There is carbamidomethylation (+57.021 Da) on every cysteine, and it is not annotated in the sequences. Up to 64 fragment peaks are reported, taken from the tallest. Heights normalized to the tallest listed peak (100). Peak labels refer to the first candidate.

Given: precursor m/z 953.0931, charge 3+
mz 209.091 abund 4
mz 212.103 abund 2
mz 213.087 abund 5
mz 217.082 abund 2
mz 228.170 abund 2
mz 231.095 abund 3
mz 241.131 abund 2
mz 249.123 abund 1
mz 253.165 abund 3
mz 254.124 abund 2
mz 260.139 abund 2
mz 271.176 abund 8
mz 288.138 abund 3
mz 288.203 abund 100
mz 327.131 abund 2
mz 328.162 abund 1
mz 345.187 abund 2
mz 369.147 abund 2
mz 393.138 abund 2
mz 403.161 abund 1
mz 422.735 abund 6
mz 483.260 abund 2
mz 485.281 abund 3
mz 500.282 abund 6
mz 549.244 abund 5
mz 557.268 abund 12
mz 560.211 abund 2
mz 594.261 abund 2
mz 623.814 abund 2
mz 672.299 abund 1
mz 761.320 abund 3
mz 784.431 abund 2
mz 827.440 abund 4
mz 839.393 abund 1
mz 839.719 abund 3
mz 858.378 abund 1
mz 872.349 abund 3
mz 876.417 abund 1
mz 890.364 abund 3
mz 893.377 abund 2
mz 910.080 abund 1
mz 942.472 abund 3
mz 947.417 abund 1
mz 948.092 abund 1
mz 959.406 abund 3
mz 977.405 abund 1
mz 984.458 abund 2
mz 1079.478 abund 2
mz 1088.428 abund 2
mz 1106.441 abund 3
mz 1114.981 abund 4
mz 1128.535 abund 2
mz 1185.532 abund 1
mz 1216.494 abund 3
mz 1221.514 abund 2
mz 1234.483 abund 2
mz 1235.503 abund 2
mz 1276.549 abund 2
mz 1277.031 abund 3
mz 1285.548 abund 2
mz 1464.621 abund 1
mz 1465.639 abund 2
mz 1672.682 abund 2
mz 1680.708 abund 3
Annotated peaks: 288.203 is y2 +LR, 500.282 is y4 +PD, 422.735 is y7²⁺ +STR, 623.814 is y10²⁺ +TWD, 876.417 is y15²⁺, 984.458 is y17²⁺ +SE, 910.080 is y23³⁺, 890.364 is b7, 977.405 is b8 +S, 1106.441 is b9 +E, 1234.483 is b11 +AG, 1285.548 is b22²⁺, 271.176 is y2-NH3, 483.260 is y4-NH3, 827.440 is y7-NH3, 942.472 is y8-NH3, 1128.535 is y9-NH3, 1114.981 is y19-NH3²⁺, 209.091 is b2-H2O, 594.261 is b5-H2O, 872.349 is b7-H2O, 1088.428 is b9-H2O, 1216.494 is b11-H2O, 1464.621 is b13-H2O, 1276.549 is b22-H2O²⁺, 1277.031 is b22-NH3²⁺, 947.417 is prec-NH3³⁺, 213.087 is internal PD, 217.082 is internal SE, 231.095 is internal TE, 249.123 is internal FT, 327.131 is internal PDN, 345.187 is internal STR, 403.161 is internal TWD, 549.244 is internal DNRY, 761.320 is internal PDNRYD
What it could be:
1. EPDNRYDSEAGFTETWDSTRPDLR	probable, 90%
Elemental formula: C121H177N35O46
Monoisotopic mass: 2856.2587 Da
Matched intensity: 75%
Neutral mass: 2856.257 Da

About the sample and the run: Digestion was done with trypsin. The fragments were produced by HCD.